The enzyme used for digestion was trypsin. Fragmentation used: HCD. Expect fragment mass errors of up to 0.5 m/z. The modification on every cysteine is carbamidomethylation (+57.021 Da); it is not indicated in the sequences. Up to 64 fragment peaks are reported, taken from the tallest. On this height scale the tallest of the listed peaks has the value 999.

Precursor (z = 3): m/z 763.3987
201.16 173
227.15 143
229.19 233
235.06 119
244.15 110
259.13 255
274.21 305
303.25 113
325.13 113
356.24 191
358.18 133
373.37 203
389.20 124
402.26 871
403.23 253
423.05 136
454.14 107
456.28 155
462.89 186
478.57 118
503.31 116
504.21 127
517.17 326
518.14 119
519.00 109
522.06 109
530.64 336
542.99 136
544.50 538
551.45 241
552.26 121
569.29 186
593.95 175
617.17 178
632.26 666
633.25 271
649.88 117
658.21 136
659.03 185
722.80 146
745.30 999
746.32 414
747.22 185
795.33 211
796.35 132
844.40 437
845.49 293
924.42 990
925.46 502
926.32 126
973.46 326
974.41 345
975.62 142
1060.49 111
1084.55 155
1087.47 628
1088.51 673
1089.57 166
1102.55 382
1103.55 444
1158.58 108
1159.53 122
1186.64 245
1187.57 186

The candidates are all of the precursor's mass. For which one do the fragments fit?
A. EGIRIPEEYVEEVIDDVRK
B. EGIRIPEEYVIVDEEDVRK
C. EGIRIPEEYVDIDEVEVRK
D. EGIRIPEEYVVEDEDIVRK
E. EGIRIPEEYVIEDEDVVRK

Pick A, EGIRIPEEYVEEVIDDVRK. Counting the matched b and y ions gives 25 for A, 18 for B, 15 for C, 15 for D and 18 for E.

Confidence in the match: 0.99
Annotated peaks: {"y2 +RK": 303.25, "y3 +V": 402.26, "y4 +D": 517.17, "y4^2": 259.13, "y5 +D": 632.26, "y6 +I": 745.30, "y6^2": 373.37, "y7 +V": 844.40, "y8 +E": 973.46, "y9 +E": 1102.55, "b4": 456.28, "b5 +I": 569.29, "b7 +PE": 795.33, "b8 +E": 924.42, "b8^2": 462.89, "b9 +Y": 1087.47, "b9^2": 544.50, "b10 +V": 1186.64, "b10^2": 593.95, "b11^2 +E": 658.21, "b12^2 +E": 722.80, "y9-H2O": 1084.55, "y3 13C": 403.23, "y4 13C": 518.14, "y5 13C": 633.25, "y6 13C": 746.32, "b7 13C": 796.35, "y7 13C": 845.49, "b8 13C": 925.46, "b10 13C": 1187.57}